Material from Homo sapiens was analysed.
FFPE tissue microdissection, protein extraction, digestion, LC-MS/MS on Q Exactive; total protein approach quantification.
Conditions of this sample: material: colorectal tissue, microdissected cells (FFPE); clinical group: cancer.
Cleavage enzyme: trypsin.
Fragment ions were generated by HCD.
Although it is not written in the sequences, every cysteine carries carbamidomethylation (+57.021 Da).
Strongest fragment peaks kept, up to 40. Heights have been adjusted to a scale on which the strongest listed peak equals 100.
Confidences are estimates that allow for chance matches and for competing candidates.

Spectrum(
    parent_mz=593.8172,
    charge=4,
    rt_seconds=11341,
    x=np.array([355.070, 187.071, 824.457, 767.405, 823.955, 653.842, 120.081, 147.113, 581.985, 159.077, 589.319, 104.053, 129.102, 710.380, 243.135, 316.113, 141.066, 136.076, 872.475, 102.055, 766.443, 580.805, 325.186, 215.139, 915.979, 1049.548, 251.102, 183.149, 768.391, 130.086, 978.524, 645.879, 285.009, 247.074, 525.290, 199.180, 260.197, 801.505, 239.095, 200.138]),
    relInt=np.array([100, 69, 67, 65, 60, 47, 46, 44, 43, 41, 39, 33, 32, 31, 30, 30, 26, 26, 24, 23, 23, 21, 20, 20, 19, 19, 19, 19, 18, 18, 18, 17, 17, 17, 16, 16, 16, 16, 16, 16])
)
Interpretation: GEELLSPLNLEQAAYARDALAK
Confidence in the match: 99%
Modified residues: none | Formula: C104H170N28O35 | Calculated mass: 2371.2383 Da | Intensity explained: 66% | Cleavages seen: 11 of 21 | Source protein: Unconventional myosin-Ic (MYO1C, O00159) | Protein's organism: Homo sapiens | Measured neutral mass: 2371.240 Da
Peak annotations: {"imm E": 102.06, "y1-H2O": 129.10, "y1-NH3": 130.09, "imm Y": 136.08, "y1": 147.11, "a2": 159.08, "b2": 187.07, "y2-H2O": 200.14, "internal-EL-CO": 215.14, "internal-EL": 243.14, "b3": 316.11, "internal-PLN": 325.19, "y10^2": 525.29, "y11-NH3^2": 580.81, "y16^3": 581.99, "y11^2": 589.32, "y12^2": 653.84, "y13^2": 710.38, "y14^2": 767.41, "y15^2": 823.96, "y15^2+i": 824.46, "y16^2": 872.48, "y17^2": 915.98, "b10-NH3": 1049.55}